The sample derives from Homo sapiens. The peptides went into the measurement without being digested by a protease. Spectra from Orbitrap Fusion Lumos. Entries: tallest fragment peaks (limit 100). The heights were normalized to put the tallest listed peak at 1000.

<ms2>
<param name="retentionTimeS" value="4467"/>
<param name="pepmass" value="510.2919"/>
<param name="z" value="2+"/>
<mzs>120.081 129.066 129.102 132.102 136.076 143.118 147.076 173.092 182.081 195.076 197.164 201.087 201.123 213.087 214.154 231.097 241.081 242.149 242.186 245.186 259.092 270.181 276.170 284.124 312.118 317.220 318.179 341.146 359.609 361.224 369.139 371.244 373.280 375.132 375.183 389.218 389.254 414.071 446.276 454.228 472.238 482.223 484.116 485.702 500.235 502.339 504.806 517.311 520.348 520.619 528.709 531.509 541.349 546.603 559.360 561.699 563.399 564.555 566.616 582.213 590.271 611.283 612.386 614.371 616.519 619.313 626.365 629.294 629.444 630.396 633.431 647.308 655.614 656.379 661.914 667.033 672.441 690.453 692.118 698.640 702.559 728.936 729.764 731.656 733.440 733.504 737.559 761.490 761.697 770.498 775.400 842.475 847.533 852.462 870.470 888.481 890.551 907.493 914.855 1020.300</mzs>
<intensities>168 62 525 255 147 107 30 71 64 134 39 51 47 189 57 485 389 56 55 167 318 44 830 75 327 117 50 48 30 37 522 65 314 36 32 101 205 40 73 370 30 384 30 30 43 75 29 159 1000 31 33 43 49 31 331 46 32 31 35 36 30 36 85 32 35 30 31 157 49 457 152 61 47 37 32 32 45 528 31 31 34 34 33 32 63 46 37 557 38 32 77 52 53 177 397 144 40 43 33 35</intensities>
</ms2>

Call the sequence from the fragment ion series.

Since the precursor at m/z 510.2919 has charge 2+, its neutral mass is 1018.569 Da.

Reading the y ions from the C-terminus, with water plus a proton (19.018) as the start:
y1 132.102: +113.084 = L/I
y2 245.186: +113.084 = L/I
y3 373.280: +128.094 = K
y4 520.348: +147.068 = F
y5 633.431: +113.083 = L/I
y6 690.453: +57.022 = G
y7 761.490: +71.037 = A
Intact peptide (MH+) less the final y ion: 258.09 = perhaps E + E

b ladder from the N-terminus, baseline proton = 1.007:
b2 259.092: +258.085 = perhaps E + E
b? 500.235: +241.143 = possibly L/I + Q (order not shown)
b? 647.308: +147.073 = F
b? 775.400: +128.092 = K
b? 888.481: +113.081 = L/I
Gap between the last b ion and the whole peptide (MH+, less water): 113.08 = L/I

Reading, N- to C-terminus: {258.085}AGLFKLL (unresolved stretches are given as masses). L stands for leucine or isoleucine, which have the same mass.

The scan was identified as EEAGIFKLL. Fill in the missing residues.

- EE: calculated 258.085, observed 258.085
Calculated mass 1018.570 Da; observed 1018.569 Da.

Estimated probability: 0.99
Fragment matches: y4 = 520.348; int(FK) = 276.170; y7 = 761.490; y6 = 690.453; b4-H2O = 369.139; a2 = 231.097; b8-H2O = 870.470; b2-H2O = 241.081; b5-H2O = 482.223; b3-H2O = 312.118; b2 = 259.092; y3 = 373.280; y1 = 132.102; int(IFK) = 389.254; F immonium = 120.081; y2 = 245.186; b6-H2O = 629.294; y5 = 633.431; b8 = 888.481; y5++ = 317.220; int(AGIF) = 389.218; b7 = 775.400; y4-H2O = 502.339; int(GIFK) = 446.276; int(EA-CO) = 173.092; int(AG) = 129.066; b6 = 647.308; int(AGI) = 242.149; int(KL) = 242.186; int(EA) = 201.087; int(GIF) = 318.179; b5 = 500.235; a5 = 472.238